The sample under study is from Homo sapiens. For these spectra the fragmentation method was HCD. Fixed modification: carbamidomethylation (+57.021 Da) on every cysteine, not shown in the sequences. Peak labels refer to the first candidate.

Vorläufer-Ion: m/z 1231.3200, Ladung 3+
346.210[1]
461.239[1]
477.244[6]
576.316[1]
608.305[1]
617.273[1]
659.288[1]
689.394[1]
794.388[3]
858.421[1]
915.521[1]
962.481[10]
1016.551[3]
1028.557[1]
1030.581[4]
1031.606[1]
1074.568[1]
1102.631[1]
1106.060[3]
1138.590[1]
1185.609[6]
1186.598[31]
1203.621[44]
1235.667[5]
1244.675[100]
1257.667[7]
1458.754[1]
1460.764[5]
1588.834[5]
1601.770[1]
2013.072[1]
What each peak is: 477.24 (y5); 576.32 (y6 +V); 689.39 (y7 +L); 1030.58 (y10 +EIV); 1460.76 (y14); 915.52 (y17++ +LKK); 1016.55 (y19++ +SD); 1138.59 (y21++ +ED); 1244.68 (y23++ +VL); 1235.67 (y23-H2O++)
Best match: FRSTMKPVQKVLEDSDLKKSDIDEIVLVGGSTR as its M+1 isotope
Confidence: 60%
Also possible: FRSTMKPVQ[+0.9840]KVLEDSDLKKSDIDEIVLVGGSTR (prob. 30%)
Taxon: Homo sapiens